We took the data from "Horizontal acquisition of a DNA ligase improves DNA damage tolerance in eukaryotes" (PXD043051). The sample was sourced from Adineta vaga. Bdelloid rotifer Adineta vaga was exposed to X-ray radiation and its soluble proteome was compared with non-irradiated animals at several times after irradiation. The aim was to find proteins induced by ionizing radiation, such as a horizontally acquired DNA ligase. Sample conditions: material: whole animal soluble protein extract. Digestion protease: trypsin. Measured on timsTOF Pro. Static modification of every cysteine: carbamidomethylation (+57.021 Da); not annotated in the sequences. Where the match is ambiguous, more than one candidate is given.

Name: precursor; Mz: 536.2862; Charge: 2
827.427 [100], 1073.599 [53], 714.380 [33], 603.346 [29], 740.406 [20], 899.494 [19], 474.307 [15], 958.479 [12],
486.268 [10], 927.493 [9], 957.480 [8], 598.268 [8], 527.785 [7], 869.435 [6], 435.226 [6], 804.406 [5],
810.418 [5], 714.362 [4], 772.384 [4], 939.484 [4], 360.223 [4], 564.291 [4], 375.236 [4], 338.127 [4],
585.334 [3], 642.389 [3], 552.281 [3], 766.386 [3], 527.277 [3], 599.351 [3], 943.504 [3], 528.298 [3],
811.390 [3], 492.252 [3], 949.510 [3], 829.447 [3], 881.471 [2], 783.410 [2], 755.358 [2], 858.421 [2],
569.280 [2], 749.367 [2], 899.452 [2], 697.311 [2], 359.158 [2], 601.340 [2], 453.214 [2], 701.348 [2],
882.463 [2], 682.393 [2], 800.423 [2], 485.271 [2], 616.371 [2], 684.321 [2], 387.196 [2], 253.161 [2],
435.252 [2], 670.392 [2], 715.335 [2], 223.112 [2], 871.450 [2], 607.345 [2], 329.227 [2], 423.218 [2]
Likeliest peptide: LMSHEVVTR, probability 99%
Mods: none; Share of listed intensity explained: 44%; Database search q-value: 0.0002; Measured neutral mass: 1070.558 Da
Identified fragments: [(375.24, "y3 +VTR"), (474.31, "y4 +V"), (603.35, "y5 +E"), (740.41, "y6 +H"), (827.43, "y7 +S"), (958.48, "y8 +M"), (598.27, "b5"), (585.33, "y5-H2O"), (810.42, "y7-NH3"), (527.28, "precursor-H2O^2"), (453.21, "SHEV internal")]